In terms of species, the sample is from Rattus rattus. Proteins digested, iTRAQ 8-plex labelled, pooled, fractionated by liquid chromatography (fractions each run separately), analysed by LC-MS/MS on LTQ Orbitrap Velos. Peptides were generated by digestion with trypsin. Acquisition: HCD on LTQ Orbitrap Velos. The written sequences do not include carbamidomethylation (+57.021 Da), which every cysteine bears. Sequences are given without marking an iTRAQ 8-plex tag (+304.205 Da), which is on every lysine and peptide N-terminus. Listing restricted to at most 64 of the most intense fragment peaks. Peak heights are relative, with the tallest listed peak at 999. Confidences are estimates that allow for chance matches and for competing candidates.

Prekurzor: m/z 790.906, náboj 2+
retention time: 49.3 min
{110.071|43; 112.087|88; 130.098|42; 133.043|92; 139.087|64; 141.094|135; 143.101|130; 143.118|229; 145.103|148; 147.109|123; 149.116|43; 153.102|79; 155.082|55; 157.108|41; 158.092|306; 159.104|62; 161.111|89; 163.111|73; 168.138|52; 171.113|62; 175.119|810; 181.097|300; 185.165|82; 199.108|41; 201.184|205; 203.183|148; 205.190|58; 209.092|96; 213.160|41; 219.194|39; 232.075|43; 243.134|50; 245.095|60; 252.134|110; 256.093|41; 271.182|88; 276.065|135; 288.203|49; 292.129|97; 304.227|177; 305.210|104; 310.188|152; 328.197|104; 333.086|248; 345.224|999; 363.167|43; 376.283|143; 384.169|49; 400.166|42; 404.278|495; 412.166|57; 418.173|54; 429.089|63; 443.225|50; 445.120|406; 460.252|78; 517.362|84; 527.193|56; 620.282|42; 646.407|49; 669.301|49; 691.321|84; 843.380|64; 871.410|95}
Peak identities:
- 175.119: y1 +R
- 288.203: y2 +L
- 345.224: y3 +G
- 460.252: y4 +D
- 620.282: y5 +C
- 691.321: y6 +A
- 404.278: b1 +V
- 517.362: b2 +I
- 646.407: b3 +E
- 157.108: y1-H2O
- 158.092: y1-NH3
- 328.197: y3-NH3
- 443.225: y4-NH3
- 871.410: y8-CH4SO
- 376.283: a1
- 143.118: GL-CO internal
- 171.113: GL internal
- 232.075: AC internal
- 243.134: IE internal
- 245.095: PM[+15.9949] internal
- 276.065: CD internal
- 333.086: CDG internal
- 112.087: immonium R-NH3
- 133.043: immonium C(cam)
- 305.210: intact tag
Rank 1: VIEPM[+15.9949]ACDGLR
Conf.: secure, 99%
Mods: oxidation on M5 | Molecular formula: C59[13C]7H113N18[15N]O21S2 | Intensity explained: 55% | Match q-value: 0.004 | Order not shown by the fragments: P4-M5